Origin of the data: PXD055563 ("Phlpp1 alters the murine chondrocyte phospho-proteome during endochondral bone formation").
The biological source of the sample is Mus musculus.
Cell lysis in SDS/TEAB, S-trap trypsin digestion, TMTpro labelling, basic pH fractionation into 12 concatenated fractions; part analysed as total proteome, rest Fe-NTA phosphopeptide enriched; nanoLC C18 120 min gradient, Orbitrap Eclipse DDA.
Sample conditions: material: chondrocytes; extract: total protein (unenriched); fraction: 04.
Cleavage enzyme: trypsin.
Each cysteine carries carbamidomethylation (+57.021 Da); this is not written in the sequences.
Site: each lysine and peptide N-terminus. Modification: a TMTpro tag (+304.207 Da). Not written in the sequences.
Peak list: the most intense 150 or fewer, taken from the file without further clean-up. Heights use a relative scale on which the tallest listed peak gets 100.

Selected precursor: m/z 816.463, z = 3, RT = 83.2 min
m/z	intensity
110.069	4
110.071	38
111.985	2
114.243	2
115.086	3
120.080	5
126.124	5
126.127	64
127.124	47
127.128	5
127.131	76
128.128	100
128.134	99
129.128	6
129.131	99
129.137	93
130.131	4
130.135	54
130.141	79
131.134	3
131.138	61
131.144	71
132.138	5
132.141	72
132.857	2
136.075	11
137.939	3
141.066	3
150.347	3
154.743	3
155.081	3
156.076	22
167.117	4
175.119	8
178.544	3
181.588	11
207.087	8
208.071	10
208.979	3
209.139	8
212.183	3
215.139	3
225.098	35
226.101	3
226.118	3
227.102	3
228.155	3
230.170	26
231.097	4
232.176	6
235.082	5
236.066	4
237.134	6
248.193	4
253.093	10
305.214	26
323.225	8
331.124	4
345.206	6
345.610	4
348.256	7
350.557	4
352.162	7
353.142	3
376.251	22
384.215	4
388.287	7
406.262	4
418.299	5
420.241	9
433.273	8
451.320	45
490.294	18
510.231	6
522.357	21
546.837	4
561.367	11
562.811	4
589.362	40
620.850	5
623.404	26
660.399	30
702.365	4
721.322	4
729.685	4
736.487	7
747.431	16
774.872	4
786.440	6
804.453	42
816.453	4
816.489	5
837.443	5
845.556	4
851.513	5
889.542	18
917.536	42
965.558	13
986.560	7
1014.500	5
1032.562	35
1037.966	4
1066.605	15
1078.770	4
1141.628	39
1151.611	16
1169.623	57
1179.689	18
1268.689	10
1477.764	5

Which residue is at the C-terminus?
Lysine, K.

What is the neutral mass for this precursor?
(m/z − 1.00728) × 3 = 2446.367 Da.

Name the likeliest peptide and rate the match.
AGGVASGLN(deam)HVLTNDLTAK, probability 99%

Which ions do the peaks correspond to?
128.13 is reporter | 128.13 is reporter | 129.13 is reporter | 129.14 is reporter | 130.14 is reporter | 127.13 is reporter | 132.14 is reporter | 131.14 is reporter | 126.13 is reporter | 131.14 is reporter | 1169.62 is b10+ | 130.14 is reporter | 127.12 is reporter | 451.32 is y1+ | 917.54 is b8+ | 804.45 is b7+ | 589.36 is b4+ | 1141.63 is a10+ | 110.07 is imm H | 225.10 is internal N(deam)H-CO | 1032.56 is b9+ | 660.40 is b5+ | 623.40 is y3+ | 305.21 is cleaved tag | 376.25 is b1+ | 522.36 is y2+ | 490.29 is b3+ | 889.54 is a8+ | 1179.69 is y8+ | 747.43 is b6+ | 1151.61 is b10-H2O+ | 1066.61 is y7+ | 965.56 is y6+ | 561.37 is a4+ | 253.09 is internal N(deam)H | 1268.69 is b11+ | 209.14 is internal HV-CO | 433.27 is b2+ | 348.26 is a1+ | 352.16 is internal N(deam)HV | 736.49 is y4+ | 129.13 is reporter | 237.13 is internal HV | 786.44 is b7-H2O+ | 132.14 is reporter | 851.51 is y5+ | 127.13 is reporter | 126.12 is reporter | 130.13 is reporter | 331.12 is internal TND | 131.13 is reporter | 215.14 is internal LT | 226.10 is internal N(deam)H-CO 13C